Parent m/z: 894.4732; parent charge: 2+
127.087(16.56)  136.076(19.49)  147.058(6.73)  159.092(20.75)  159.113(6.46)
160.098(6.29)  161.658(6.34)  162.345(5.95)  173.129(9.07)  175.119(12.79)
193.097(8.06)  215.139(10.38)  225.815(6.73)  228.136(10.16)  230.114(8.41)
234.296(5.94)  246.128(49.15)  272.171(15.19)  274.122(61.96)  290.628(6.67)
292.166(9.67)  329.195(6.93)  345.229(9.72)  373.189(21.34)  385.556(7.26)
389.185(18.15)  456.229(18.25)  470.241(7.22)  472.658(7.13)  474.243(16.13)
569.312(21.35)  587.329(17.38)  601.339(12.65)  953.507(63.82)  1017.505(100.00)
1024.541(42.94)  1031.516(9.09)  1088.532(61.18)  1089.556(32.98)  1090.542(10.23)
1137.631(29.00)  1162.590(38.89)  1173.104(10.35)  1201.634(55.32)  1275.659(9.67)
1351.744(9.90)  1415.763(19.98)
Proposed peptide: (carb)-MVVTLIAPIAM(ox)EDGLR (85%) / none of these (15%)
Molecular formula: C77H134N20O24S2
Precursor error: -0.2 ppm
Bonds covered: 8 of 15
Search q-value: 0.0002
From protein: Elongation factor Tu (tufA, P09591)
Protein's organism: Pseudomonas aeruginosa
Precursor neutral mass: 1786.932 Da
Peak labels:
127.087(16.56)(?)  136.076(19.49)(?)  147.058(6.73)(a1)  159.092(20.75)(?)  159.113(6.46)(?)
160.098(6.29)(?)  161.658(6.34)(?)  162.345(5.95)(?)  173.129(9.07)(?)  175.119(12.79)(y1)
193.097(8.06)(?)  215.139(10.38)(internal-TL)  225.815(6.73)(?)  228.136(10.16)(?)  230.114(8.41)(?)
234.296(5.94)(?)  246.128(49.15)(a2)  272.171(15.19)(?)  274.122(61.96)(b2)  290.628(6.67)(?)
292.166(9.67)(?)  329.195(6.93)(?)  345.229(9.72)(y3)  373.189(21.34)(b3)  385.556(7.26)(?)
389.185(18.15)(?)  456.229(18.25)(b4-H2O)  470.241(7.22)(?)  472.658(7.13)(?)  474.243(16.13)(b4)
569.312(21.35)(b5-H2O)  587.329(17.38)(b5)  601.339(12.65)(?)  953.507(63.82)(y9-CH4SO)  1017.505(100.00)(y9)
1024.541(42.94)(y10-CH4SO)  1031.516(9.09)(?)  1088.532(61.18)(y10)  1089.556(32.98)(?)  1090.542(10.23)(?)
1137.631(29.00)(y11-CH4SO)  1162.590(38.89)(?)  1173.104(10.35)(?)  1201.634(55.32)(y11)  1275.659(9.67)(?)
1351.744(9.90)(?)  1415.763(19.98)(y13)

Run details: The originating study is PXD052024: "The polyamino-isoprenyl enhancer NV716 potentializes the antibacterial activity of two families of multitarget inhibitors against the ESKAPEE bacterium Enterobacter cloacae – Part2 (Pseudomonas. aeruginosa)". Source species: Pseudomonas aeruginosa BWHPSA046. Target proteins of the cyclophostin/cyclipostin analog inhibitor probe CyC32yne were captured from a total lysate of Pseudomonas aeruginosa PAO1 by click-chemistry activity-based protein profiling. Probe-treated lysate was compared with a DMSO control lysate by label-free proteomics. Experimental condition: strain: PAO1; material: total cell lysate; extract: streptavidin enrichment of desthiobiotin-clicked proteins. The proteins had been digested by trypsin. Mass spectrometer used: Q Exactive Plus. These are deconvoluted peaks, so an ion of higher charge, the precursor included, can appear at its 1+ m/z.